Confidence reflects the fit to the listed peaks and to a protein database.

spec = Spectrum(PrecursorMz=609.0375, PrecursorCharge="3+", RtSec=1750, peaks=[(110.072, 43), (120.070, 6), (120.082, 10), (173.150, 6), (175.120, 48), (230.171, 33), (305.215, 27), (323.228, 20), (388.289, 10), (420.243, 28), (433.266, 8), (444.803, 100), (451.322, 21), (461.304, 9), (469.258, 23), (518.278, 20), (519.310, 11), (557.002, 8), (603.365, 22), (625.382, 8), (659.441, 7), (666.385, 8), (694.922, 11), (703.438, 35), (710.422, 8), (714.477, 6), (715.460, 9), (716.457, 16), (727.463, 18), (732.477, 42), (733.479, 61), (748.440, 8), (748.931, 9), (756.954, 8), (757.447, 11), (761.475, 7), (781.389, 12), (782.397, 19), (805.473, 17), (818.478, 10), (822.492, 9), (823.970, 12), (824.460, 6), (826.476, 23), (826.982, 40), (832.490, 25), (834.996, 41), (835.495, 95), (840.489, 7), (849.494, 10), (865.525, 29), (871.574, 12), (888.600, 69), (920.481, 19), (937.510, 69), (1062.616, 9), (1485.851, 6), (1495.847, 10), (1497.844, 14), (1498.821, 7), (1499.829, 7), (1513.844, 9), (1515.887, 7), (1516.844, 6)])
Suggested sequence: (tmtpro)-DVFRDPALK(tmtpro)R (99%)
PTMs: a TMTpro tag on the N-terminus and a TMTpro tag on K9; Chemical formula: C70[13C]14H139N19[15N]4O21; Theoretical neutral mass: 1824.0867 Da; Precursor error: +2.2 ppm; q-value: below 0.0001; Source protein: Large ribosomal subunit protein eL27 (Rpl27, P61358); Position in protein: 99-108; Neutral mass: 1824.091 Da; Stretches of unproven order: P6-K9
Labelled peaks: imm. F = 120.082, y1 = 175.120, tag ion = 305.215, b1 = 420.243, y5^2+ = 444.803, b5^2+ = 469.258, internal VFRD = 518.278, b2 = 519.310, prec-NH3^3+ = 603.365, b3 = 666.385, y9-NH3^2+ = 694.922, y9^2+ = 703.438, b4 = 822.492, y5-NH3 = 871.574, y5 = 888.600, b5-NH3 = 920.481, b5 = 937.510

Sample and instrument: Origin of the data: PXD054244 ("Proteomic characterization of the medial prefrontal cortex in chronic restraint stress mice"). The sample originates from Mus musculus. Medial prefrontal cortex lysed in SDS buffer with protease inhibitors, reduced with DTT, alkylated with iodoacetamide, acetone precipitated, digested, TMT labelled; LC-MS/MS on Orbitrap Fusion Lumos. Experimental condition: material: medial prefrontal cortex. The digest was prepared with trypsin. The instrument was Orbitrap Fusion Lumos.